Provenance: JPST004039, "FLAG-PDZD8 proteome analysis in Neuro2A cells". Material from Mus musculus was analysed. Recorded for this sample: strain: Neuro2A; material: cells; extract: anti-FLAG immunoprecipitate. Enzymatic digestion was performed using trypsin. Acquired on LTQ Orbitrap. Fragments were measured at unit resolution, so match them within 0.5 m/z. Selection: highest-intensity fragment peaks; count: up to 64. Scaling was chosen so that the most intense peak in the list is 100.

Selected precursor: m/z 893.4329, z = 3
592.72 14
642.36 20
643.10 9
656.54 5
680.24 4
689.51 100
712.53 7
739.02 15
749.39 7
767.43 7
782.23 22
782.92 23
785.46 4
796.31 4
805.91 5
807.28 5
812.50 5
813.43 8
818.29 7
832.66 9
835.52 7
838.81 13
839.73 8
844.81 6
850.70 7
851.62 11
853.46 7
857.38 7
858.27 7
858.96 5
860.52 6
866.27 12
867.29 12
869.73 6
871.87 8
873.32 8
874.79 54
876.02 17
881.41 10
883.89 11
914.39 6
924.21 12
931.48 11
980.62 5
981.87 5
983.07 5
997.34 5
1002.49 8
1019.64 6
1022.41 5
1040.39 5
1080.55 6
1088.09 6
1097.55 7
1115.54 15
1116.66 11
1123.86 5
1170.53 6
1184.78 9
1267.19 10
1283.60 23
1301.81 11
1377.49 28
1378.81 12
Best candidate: VSTTENSLVALSVPAEDDTC[+71.0371]NSQVK, very weak
Measured neutral mass: 2677.277 Da
Interpreted peaks: [(592.72, "b12-H2O++"), (642.36, "b13-H2O++"), (689.51, "y12++"), (739.02, "y13++"), (749.39, "y6"), (782.23, "y14++"), (838.81, "y15++"), (874.79, "y16++"), (924.21, "y17++"), (931.48, "b9"), (980.62, "y18++"), (1002.49, "b10"), (1080.55, "y9"), (1097.55, "b11-H2O"), (1115.54, "b11"), (1116.66, "b11 isotope"), (1283.60, "b13-H2O"), (1301.81, "b13"), (1377.49, "y12")]